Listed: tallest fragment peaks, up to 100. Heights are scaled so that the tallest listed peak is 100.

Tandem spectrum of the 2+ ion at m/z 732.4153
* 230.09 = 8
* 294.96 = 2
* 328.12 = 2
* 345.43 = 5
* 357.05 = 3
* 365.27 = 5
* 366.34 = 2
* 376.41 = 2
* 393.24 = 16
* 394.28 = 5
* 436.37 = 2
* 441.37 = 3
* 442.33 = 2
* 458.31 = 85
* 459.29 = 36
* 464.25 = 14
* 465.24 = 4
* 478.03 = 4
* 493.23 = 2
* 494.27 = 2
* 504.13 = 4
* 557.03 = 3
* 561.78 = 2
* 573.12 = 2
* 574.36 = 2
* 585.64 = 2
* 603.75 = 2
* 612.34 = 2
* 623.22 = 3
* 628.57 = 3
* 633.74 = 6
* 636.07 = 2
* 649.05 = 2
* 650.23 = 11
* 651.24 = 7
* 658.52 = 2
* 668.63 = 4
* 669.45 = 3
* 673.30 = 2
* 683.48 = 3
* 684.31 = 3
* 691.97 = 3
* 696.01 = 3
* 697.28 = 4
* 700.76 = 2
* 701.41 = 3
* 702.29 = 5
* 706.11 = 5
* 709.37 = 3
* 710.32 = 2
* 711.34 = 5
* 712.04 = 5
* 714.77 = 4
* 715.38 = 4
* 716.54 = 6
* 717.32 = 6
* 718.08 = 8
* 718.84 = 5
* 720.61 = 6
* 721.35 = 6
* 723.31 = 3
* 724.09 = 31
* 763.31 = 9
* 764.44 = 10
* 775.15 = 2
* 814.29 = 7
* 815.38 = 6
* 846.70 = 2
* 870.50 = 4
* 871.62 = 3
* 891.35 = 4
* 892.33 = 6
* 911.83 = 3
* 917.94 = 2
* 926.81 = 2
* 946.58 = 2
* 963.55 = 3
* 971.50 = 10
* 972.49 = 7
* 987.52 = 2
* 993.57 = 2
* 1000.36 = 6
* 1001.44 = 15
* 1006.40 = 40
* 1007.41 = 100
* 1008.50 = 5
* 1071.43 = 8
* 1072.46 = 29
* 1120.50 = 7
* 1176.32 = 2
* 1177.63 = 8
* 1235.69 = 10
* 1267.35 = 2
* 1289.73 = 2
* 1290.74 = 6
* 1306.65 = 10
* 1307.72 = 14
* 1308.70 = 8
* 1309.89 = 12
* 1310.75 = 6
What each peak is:
458.31	y4
701.41	y6 +QD
814.29	y7 +L
1000.36	y8 +W
1071.43	y9 +A
393.24	b1 +(+229.16)-Y
464.25	b2 +A
650.23	b3 +W
763.31	b4 +L
891.35	b5 +Q
1006.40	b6 +D
1289.73	b9 +LGL
328.12	y3-NH3
684.31	y6-NH3
365.27	a1
394.28	b1 isotope
459.29	y4 isotope
465.24	b2 isotope
Rank 1: (+229.16)-YAWLQDLGLR
Match confidence: near certain
Other candidates: none
Modifications: a TMT 6/10/11-plex tag on the N-terminus
Bond coverage: 7 of 9
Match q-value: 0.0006
Measured neutral mass: 1462.816 Da
Peptide ends: one end was not made by the enzyme

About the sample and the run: Source organism: Mus musculus. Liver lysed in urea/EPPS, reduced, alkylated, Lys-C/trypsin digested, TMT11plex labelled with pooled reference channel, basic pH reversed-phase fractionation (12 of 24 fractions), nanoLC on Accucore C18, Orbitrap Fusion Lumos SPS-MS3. Conditions of this sample: material: liver; strain: Collaborative Cross inbred strains (mixed); mixed: 10 Collaborative Cross mice of both sexes plus pooled reference channel. The digest was prepared with trypsin. Instrument: Orbitrap Fusion Lumos; fragmentation: CID. MS2 resolution: low (0.5 m/z tolerance).